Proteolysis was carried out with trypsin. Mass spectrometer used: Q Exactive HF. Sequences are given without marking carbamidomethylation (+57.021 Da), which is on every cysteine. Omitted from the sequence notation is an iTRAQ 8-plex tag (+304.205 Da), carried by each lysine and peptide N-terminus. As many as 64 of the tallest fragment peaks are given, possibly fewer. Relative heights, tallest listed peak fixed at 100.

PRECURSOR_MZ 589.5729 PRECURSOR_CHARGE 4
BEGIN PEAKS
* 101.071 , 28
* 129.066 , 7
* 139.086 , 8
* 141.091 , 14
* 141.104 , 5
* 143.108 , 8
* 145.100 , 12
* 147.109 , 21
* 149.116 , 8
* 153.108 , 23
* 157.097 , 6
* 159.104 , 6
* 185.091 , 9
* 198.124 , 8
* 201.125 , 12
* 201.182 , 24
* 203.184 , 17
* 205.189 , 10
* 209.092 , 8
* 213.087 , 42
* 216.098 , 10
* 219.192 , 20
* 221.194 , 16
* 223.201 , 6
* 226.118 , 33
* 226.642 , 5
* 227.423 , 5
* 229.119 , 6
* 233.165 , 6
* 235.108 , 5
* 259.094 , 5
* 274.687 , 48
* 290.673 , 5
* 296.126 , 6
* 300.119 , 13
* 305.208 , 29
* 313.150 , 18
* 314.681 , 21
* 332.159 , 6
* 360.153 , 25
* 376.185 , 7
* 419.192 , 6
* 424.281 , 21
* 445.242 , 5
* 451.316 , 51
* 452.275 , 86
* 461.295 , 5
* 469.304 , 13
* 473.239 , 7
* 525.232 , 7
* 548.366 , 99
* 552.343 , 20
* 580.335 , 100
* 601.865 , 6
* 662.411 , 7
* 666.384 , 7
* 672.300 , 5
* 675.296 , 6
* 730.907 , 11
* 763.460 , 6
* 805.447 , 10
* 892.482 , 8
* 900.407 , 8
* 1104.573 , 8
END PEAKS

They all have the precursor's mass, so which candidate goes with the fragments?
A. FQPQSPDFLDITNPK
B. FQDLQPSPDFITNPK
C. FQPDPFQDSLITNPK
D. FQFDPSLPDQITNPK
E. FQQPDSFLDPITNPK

Selected: A, FQPQSPDFLDITNPK.

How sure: confident, 99%
Annotation:
imm. Q: 101.071
internal SP-CO: 157.097
internal SP: 185.091
internal QP-CO: 198.124
internal PD: 213.087
internal QS: 216.098
internal QP: 226.118
internal LD: 229.119
y2 2+: 274.687
internal SPD: 300.119
internal PQS: 313.150
internal PDF: 360.153
internal DFL: 376.185
a1: 424.281
y1: 451.316
b1: 452.275
internal PDFL: 473.239
y2: 548.366
a2: 552.343
b2: 580.335
y3: 662.411
y4: 763.460
b4: 805.447
b5: 892.482
b7: 1104.573